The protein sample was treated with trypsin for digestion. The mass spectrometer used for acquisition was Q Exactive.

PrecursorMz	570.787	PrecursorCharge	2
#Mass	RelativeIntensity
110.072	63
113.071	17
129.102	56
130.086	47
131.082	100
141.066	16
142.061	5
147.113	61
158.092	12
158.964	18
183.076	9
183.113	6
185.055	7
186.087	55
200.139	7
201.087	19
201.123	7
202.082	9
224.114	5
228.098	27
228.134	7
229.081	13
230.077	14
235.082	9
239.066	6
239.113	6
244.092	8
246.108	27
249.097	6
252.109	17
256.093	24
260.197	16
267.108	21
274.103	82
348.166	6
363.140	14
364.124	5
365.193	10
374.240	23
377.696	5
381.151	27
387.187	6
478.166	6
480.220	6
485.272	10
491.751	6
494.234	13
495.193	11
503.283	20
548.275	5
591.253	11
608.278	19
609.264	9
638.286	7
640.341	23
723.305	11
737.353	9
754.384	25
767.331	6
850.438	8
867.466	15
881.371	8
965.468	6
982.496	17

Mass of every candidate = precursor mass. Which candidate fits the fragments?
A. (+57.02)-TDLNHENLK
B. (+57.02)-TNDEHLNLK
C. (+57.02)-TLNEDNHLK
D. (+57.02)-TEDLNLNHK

Candidate A. b and y ions that find a matching peak: 15 for A, 7 for B, 5 for C and 3 for D.

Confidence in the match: fairly confident, 90%
Annotated peaks:
* 110.072 = imm H
* 129.102 = y1-H2O
* 130.086 = y1-NH3
* 131.082 = a1
* 147.113 = y1
* 200.139 = int(LN-CO)
* 224.114 = int(NH-CO)
* 228.134 = int(LN)
* 239.113 = int(HE-CO)
* 244.092 = int(EN)
* 246.108 = a2
* 249.097 = int(HE-H2O)
* 252.109 = int(NH)
* 256.093 = b2-H2O
* 260.197 = y2
* 267.108 = int(HE)
* 274.103 = b2
* 363.140 = int(NHE-H2O)
* 365.193 = int(LNH)
* 374.240 = y3
* 377.696 = y6 2+
* 381.151 = int(NHE)
* 387.187 = b3
* 480.220 = int(DLNH)
* 485.272 = y4-H2O
* 491.751 = y8 2+
* 494.234 = int(LNHE)
* 495.193 = int(NHEN)
* 503.283 = y4
* 638.286 = b5
* 640.341 = y5
* 737.353 = y6-NH3
* 754.384 = y6
* 767.331 = b6
* 850.438 = y7-NH3
* 867.466 = y7
* 881.371 = b7
* 965.468 = y8-NH3
* 982.496 = y8